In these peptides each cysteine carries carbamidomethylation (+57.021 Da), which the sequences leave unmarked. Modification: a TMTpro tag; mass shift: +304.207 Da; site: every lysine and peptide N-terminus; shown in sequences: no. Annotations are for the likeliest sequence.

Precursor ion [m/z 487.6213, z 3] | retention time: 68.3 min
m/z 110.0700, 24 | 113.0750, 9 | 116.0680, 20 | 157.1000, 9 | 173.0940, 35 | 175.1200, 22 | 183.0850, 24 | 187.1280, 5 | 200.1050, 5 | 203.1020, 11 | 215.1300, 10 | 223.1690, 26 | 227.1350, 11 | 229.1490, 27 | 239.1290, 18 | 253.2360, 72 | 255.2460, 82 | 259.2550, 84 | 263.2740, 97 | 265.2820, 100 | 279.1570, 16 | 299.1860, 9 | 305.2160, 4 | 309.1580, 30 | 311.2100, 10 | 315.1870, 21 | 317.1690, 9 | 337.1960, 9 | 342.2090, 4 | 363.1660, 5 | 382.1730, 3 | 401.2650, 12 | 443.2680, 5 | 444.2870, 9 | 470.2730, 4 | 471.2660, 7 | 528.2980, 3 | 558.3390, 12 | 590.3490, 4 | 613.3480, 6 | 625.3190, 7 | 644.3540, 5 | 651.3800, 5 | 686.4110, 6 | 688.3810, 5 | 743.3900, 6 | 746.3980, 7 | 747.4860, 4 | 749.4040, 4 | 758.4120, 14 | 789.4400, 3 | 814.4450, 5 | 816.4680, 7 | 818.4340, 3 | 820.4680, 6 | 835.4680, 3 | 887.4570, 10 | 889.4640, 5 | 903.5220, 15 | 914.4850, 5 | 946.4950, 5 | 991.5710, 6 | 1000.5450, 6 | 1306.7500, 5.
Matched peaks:
ion	m/z
y1 +R	175.1200
y5	558.3390
y7 +AE	758.4120
y8 +E	887.4570
y9 +L	1000.5450
b5	903.5220
y3-NH3	342.2090
y4-NH3	470.2730
b3-NH3	686.4110
b5-H2O^2	443.2680
intact tag	305.2160
Suggested sequence: RLEAEAQALR, probability 90%
Chemical formula: C56[13C]7H110N18[15N]2O19
Calculated monoisotopic mass: 1459.8432 Da
Precursor error: -0.7 ppm
Explained intensity: 10%
Cleavages seen: 5 of 9
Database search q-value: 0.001
Order taken from the database: A4-E5, A6-L9

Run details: The biological material was derived from Cricetulus griseus. Sample details: run type: fraction series; strain: CHO-K1 GS; material: cells; extract: tryptic peptides, high pH reversed-phase fraction; fraction: fraction 2. The digest was prepared with trypsin. The data come from timsTOF Pro.